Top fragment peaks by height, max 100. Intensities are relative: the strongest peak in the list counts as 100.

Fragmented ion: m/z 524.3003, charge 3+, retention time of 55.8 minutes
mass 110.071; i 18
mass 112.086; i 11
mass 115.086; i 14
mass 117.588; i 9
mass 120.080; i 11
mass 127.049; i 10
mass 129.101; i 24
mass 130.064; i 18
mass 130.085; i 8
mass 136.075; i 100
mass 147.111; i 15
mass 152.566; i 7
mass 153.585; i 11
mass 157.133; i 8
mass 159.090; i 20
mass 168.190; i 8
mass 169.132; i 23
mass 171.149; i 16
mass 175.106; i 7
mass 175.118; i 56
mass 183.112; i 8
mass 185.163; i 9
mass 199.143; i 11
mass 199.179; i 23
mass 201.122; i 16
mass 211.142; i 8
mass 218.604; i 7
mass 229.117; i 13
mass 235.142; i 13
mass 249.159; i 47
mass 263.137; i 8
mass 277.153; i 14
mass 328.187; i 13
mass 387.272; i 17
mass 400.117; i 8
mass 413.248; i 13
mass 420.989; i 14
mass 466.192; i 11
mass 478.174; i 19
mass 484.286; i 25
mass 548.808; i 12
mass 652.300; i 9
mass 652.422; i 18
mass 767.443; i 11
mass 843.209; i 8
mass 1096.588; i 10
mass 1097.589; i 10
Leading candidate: YLVVEVTDHLVKR (near certain)
Theoretical neutral mass: 1569.8879 Da; Explained intensity: 42%; Bonds covered: 6 of 12; From protein: Toxin-antitoxin system, toxin component, PIN family (NITMOv2_1542, A0A0K2GBK9); Location: 75-87; Organism: Nitrospira moscoviensis; Order not shown by the fragments: Y1-L2, V6-T7, H9-K12
Fragment matches:
* 110.071 = immonium H
* 112.086 = immonium R-NH3
* 136.075 = immonium Y
* 175.118 = y1+
* 249.159 = a2+
* 277.153 = b2+
* 328.187 = VVE internal
* 484.286 = y8++
* 548.808 = y9++
* 652.422 = y5+
* 767.443 = y6+

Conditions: Source species: Nitrospira moscoviensis. Sample conditions: run type: fraction series; strain: M-1; genome: NZ_CP011801.1; material: cells; medium: NOB mineral salts medium with nitrite; setting: membrane bioreactor, steady state; extract: soluble protein fraction, high pH reversed-phase fractionated; fraction: high pH fraction 5. Cleaved with trypsin. Acquired on Q Exactive.